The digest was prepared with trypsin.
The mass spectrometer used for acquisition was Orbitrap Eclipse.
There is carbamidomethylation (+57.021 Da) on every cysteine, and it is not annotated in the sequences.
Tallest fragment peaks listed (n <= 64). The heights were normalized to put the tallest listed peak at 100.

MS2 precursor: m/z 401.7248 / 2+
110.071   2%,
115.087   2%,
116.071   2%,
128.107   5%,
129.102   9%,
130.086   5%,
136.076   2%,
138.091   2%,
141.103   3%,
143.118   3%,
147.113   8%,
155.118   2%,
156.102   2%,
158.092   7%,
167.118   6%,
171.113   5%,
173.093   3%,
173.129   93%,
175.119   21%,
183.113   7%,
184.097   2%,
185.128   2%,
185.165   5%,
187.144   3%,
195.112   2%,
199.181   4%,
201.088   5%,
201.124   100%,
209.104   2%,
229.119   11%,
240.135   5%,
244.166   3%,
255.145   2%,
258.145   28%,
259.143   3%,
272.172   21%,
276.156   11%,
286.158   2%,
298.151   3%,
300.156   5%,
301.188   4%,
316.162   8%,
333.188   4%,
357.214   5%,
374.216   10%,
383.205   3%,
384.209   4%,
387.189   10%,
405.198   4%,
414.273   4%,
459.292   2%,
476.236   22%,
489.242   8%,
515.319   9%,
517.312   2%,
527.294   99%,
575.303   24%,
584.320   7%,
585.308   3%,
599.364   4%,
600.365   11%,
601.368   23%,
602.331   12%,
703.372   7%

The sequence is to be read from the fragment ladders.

The precursor m/z of 401.7248 at charge 2+ translates to a neutral mass of 801.435 Da.

Series: y; read from: C-terminus; start: water plus a proton (19.018):
y1 175.119: +156.101 = R
y3 374.216: +199.097 = possibly A + Q
y4 489.242: +115.026 = D
y5 602.331: +113.089 = L/I
y6 703.372: +101.041 = T
Last y -> MH+ (whole peptide): 99.07 = V

Together the steps give VTLD<199.097>R, with each open stretch written as its mass. I and L are not distinguished.

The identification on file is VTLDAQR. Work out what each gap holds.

The gap of 199.097 is AQ, calculated 199.096.
Peptide mass: 801.434 Da (calculated).

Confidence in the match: 98%
Interpreted peaks:
158.092 y(1)-17
173.129 a(2)
175.119 y(1)
183.113 b(2)-18
201.124 b(2)
300.156 int(LDA)
374.216 y(3)
489.242 y(4)
584.320 y(5)-18
602.331 y(5)
703.372 y(6)